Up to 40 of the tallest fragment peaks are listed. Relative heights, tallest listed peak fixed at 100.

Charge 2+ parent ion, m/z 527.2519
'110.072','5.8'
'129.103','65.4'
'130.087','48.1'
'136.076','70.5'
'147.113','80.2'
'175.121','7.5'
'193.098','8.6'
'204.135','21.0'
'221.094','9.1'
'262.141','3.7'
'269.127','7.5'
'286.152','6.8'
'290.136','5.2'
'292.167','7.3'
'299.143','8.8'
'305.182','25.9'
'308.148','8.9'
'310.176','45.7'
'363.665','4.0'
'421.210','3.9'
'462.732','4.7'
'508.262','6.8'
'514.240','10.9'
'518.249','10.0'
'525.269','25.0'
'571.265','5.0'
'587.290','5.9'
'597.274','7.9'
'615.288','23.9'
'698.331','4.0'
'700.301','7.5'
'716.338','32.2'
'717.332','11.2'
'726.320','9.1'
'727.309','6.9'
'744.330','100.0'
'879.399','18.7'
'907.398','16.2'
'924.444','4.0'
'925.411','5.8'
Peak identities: 147.113 [y1 +K], 310.176 [y2 +Y], 462.732 [y7^2], 286.152 [b2 +ER], 514.240 [b4 +NN], 615.288 [b5 +T], 308.148 [b5^2], 744.330 [b6 +E], 907.398 [b7 +Y], 129.103 [y1-18], 130.087 [y1-17], 292.167 [y2-18], 421.210 [y3-18], 269.127 [b2-17], 597.274 [b5-18], 299.143 [b5-18^2], 726.320 [b6-18], 727.309 [b6-17], 363.665 [b6-18^2], 587.290 [a5], 716.338 [a6], 879.399 [a7], 518.249 [p-18^2], 136.076 [imm Y]
Candidate sequences:
1. ERNNTEYK (high)
Modified residues: none
Molecular formula: C43H68N14O17
Precursor mass error: +0.5 ppm
Matched intensity: 79%
Bonds covered: 6 of 7
Precursor neutral mass: 1052.489 Da
Residues whose order the peaks leave open: none

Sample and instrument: Proteolytic enzyme: trypsin. Peptide fragmentation: HCD.